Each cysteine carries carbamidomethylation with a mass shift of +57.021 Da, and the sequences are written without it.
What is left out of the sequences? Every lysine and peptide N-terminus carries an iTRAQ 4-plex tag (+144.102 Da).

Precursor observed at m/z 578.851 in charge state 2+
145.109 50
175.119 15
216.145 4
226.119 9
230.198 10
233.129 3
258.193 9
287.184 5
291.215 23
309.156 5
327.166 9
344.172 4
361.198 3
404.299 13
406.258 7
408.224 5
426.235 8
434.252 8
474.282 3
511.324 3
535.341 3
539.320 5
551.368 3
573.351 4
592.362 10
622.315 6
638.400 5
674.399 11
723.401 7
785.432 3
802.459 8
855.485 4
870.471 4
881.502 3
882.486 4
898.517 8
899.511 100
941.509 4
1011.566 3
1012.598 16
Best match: IPQTVLWR
Probability: 99%
Modified residues: only the fixed ones; Molecular formula: C52[13C]3H89N14[15N]O12; Monoisotopic mass: 1155.6886 Da; Order taken from the database: none
Ion assignments: {"899.51": "y7", "145.11": "intact tag", "175.12": "y1", "674.40": "y5", "230.20": "a1", "258.19": "b1", "327.17": "int PQT", "226.12": "int PQ", "802.46": "y6", "426.24": "int PQTV", "539.32": "int PQTVL", "309.16": "int PQT-H2O", "344.17": "y2-NH3", "882.49": "y7-NH3", "573.35": "y4", "361.20": "y2", "474.28": "y3", "785.43": "y6-NH3", "881.50": "y7-H2O"}

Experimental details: Sample: Mus musculus. Experimental condition: material: sperm; itraq mix: Cmtm4 knockout and wild type. The protease here was trypsin. The spectra were recorded on Q Exactive.